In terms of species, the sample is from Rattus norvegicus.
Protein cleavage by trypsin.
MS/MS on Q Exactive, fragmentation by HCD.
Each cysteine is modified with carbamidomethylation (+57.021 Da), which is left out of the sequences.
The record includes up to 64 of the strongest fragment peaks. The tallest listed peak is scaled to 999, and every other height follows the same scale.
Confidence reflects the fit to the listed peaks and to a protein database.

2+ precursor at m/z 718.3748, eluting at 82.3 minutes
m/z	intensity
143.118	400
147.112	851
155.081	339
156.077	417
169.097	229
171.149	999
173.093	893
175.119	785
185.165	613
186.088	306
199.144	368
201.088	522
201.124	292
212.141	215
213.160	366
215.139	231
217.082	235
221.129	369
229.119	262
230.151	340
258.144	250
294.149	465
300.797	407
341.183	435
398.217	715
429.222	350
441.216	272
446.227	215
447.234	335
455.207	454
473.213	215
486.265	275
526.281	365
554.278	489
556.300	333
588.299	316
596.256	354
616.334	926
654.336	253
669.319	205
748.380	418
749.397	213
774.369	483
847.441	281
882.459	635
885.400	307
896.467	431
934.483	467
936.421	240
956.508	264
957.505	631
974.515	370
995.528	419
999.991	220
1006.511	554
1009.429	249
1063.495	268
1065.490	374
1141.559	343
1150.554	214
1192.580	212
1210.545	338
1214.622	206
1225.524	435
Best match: IFHQQLEVFM[+15.9949]K
Chance of being right: 0.99
Mods: oxidation on M10 | Theoretical neutral mass: 1434.7330 Da | Precursor error: +1.5 ppm | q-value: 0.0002 | Neutral mass: 1434.735 Da | Stretches of unproven order: I1-F2
Peak assignments:
147.11  y1
294.15  y2
441.22  y3
669.32  y5
588.30  y9^2+
398.22  b3
526.28  b4
654.34  b5
896.47  b7
995.53  b8
230.15  y2-CH4SO
447.23  y7-NH3^2+
556.30  y9-CH4SO^2+
749.40  b6-H2O